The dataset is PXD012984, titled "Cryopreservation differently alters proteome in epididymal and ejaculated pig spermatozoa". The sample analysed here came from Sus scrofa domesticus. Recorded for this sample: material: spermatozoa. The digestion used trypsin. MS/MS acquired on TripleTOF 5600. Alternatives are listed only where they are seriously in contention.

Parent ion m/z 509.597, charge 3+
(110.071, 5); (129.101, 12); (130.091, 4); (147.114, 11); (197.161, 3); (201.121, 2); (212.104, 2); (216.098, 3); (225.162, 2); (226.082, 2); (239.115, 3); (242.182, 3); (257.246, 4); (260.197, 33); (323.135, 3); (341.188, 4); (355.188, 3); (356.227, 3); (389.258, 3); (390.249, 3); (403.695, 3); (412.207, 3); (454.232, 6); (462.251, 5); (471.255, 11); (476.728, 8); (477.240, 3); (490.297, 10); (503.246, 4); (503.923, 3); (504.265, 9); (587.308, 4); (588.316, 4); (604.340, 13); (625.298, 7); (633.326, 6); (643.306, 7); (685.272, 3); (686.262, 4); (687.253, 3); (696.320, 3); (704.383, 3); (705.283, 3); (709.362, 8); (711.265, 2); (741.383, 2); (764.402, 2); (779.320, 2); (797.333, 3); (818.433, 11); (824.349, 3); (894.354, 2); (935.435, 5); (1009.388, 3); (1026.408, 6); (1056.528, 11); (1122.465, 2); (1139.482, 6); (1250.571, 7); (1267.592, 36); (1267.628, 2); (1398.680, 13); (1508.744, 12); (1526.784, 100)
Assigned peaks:
ion	m/z
y1 +K	147.114
y2 +I	260.197
y4 +SD	462.251
y6 +EL	704.383
y7 +N	818.433
y9 +TH	1056.528
y11++ +ND	643.306
y12 +L	1398.680
b2 +KL	242.182
b3 +N	356.227
b4 +D	471.255
b6 +TH	709.362
b6++	355.188
b7++ +N	412.207
b8++ +E	476.728
b11 +LSD	1267.592
y1-H2O	129.101
b2-NH3	225.162
b4-NH3	454.232
b7-NH3++	403.695
b8-NH3	935.435
b11-NH3	1250.571
b11-H2O++	625.298
precursor-NH3+++	503.923
precursor	1526.784
internal-TH	239.115
H immonium	110.071
Leading candidate: KLNDTHNELSDIK (99%)
Chemical formula: C64H107N19O24
Monoisotopic mass: 1525.7736 Da
Explained intensity: 68%
Protein: Testis specific 10 (TSGA10, A0A8D1HWX1)
Species: Sus scrofa
Stretches of unproven order: T5-H6, S10-D11